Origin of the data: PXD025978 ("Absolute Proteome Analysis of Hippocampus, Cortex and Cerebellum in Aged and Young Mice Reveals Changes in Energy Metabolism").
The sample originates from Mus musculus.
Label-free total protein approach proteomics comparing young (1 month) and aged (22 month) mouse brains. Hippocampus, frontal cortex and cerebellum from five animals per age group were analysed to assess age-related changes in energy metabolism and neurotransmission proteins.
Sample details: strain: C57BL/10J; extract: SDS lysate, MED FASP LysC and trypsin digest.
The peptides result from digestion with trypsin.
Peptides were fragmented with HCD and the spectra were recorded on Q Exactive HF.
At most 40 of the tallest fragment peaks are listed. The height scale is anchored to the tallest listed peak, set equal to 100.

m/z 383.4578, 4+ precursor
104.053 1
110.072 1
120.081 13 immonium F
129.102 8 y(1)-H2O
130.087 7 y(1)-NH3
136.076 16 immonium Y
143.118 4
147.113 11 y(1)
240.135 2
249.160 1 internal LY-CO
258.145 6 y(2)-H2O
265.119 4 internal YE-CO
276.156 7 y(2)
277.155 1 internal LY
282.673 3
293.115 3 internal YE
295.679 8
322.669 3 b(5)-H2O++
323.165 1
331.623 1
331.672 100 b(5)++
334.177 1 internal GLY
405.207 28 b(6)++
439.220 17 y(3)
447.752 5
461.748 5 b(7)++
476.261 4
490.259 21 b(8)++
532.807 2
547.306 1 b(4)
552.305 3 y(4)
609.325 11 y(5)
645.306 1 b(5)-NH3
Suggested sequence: RRFSDFLGLYEK
Confidence: secure
Competing matches: none
Modified residues: none
Calculated monoisotopic mass: 1529.7991 Da
Precursor mass error: +2.0 ppm
Bonds covered: 8 of 11
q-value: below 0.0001
Organism: Mus musculus
Observed mass: 1529.802 Da